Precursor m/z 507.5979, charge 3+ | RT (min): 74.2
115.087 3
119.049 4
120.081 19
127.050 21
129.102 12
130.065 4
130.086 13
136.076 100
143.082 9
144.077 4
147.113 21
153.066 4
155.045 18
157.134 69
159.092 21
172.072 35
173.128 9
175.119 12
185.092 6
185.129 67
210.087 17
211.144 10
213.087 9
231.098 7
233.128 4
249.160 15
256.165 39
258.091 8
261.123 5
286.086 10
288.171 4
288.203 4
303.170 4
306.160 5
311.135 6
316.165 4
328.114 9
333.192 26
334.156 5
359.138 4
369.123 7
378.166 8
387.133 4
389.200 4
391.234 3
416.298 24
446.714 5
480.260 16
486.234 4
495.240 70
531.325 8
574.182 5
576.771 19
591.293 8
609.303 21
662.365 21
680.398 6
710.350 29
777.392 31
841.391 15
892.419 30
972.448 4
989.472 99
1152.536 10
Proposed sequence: IAALYPDDMDKLR
Est. probability: 0.99
Close rivals: none
Chemical formula: C67H109N17O21S; Explained intensity: 61%; Protein's organism: Dicentrarchus labrax; Order not fixed by the main ion series: I1-A2
Fragment annotation:
175.119 y1
288.203 y2
416.298 y3
531.325 y4
662.365 y5
777.392 y6
389.200 y6 2+
892.419 y7
446.714 y7 2+
989.472 y8
495.240 y8 2+
1152.536 y9
576.771 y9 2+
185.129 b2
256.165 b3
486.234 y8-H2O 2+
972.448 b9-H2O
157.134 a2
115.087 internal AA-CO
143.082 internal AA
185.092 internal PD-CO
213.087 internal PD
233.128 internal YP-CO
261.123 internal YP
328.114 internal PDD
574.182 internal PDDMD
136.076 immonium Y

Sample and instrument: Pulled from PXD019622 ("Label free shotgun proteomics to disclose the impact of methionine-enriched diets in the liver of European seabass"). The sample under study is from Dicentrarchus labrax. Sample details: material: liver; time: 85 days of feeding. The protease used was trypsin. The measurements were made on Q Exactive.